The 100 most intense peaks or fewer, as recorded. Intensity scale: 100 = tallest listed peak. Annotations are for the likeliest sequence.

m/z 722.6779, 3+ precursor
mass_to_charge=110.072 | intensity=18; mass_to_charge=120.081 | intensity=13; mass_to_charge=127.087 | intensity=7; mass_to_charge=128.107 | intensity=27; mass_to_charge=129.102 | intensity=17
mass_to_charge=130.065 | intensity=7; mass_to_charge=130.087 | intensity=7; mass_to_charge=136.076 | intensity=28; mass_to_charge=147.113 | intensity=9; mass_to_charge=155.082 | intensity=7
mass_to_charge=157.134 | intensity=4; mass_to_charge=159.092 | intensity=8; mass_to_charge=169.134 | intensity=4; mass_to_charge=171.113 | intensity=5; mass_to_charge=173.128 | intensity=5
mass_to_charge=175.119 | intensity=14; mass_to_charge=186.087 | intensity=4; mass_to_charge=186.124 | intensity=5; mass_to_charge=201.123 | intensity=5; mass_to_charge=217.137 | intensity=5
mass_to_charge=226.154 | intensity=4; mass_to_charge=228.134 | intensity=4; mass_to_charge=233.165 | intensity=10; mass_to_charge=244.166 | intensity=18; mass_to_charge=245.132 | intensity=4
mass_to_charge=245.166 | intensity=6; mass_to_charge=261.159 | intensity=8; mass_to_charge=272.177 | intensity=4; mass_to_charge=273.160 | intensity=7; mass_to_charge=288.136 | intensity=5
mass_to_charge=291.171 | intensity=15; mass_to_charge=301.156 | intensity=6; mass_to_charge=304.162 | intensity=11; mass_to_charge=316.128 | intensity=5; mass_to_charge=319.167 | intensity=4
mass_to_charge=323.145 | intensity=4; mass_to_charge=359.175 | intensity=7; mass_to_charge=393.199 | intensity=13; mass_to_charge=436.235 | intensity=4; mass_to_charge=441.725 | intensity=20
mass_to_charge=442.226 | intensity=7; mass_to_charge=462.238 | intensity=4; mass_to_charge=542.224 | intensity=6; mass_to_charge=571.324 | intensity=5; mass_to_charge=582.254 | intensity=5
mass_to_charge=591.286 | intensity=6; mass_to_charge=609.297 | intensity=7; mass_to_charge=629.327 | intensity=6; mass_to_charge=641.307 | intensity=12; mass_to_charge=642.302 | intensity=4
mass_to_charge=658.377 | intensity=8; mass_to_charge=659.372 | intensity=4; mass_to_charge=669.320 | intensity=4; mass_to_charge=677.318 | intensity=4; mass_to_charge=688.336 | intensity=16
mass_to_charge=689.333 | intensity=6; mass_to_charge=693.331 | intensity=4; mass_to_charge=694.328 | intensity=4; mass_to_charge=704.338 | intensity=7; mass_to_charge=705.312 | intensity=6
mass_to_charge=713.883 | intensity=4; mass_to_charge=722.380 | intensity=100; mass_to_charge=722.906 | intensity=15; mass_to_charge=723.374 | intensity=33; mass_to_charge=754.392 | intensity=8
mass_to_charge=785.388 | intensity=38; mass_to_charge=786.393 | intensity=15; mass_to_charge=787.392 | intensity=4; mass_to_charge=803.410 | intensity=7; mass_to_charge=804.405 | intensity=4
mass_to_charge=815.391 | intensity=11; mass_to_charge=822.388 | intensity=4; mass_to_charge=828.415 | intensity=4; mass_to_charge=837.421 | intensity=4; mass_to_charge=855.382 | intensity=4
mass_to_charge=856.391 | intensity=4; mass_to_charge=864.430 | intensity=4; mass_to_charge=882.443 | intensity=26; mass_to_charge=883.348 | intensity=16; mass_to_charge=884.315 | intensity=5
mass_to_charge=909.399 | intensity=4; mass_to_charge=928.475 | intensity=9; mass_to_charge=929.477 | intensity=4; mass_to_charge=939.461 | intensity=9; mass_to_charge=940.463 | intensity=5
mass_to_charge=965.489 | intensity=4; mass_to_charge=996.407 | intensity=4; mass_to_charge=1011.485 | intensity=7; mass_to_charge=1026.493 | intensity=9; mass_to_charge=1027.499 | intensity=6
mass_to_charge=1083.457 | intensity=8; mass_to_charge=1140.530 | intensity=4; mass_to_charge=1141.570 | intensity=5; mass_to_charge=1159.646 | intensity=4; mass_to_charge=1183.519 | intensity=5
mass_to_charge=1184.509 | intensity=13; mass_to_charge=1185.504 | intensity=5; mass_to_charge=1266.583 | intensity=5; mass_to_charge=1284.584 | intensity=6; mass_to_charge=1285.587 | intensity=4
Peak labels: 147.113 [y1]; 244.166 [y2]; 462.238 [y4]; 591.286 [y5]; 688.336 [y6]; 785.388 [y7]; 393.199 [y7++]; 939.461 [y9]; 1026.493 [y10]; 319.167 [b2]; 641.307 [b5]; 754.392 [b6]; 882.443 [b7]; 441.725 [b7++]; 1011.485 [b8]; 1140.530 [b9]; 1284.584 [b11]; 129.102 [y1-H2O]; 130.087 [y1-NH3]; 226.154 [y2-H2O]; 301.156 [b2-H2O]; 864.430 [b7-H2O]; 1266.583 [b11-H2O]; 128.107 [a1]; 291.171 [a2]; 127.087 [int(GP-CO)]; 155.082 [int(GP)]; 186.087 [int(QG)]; 323.145 [int(QGH)]; 542.224 [int(PPESM)]; 110.072 [imm(H)]; 136.076 [imm(Y)]; 245.166 [y2 isotope]; 442.226 [b7++ isotope]; 786.393 [y7 isotope]; 787.392 [y7 2nd isotope]; 940.463 [y9 isotope]; 1027.499 [y10 isotope]; 1285.587 [b11 isotope]
Possible identities:
#1 [Acetyl]-LYQGHLQEESGPPPESMPK (85%)
Modifications: acetylation on the N-terminus
Molecular formula: C95H144N24O32S
Monoisotopic mass: 2165.0099 Da
Error: +0.9 ppm
Intensity explained: 46%
Species: Homo sapiens

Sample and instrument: This sample is of Homo sapiens origin. Cleaved with trypsin. Setup: Q Exactive HF, HCD.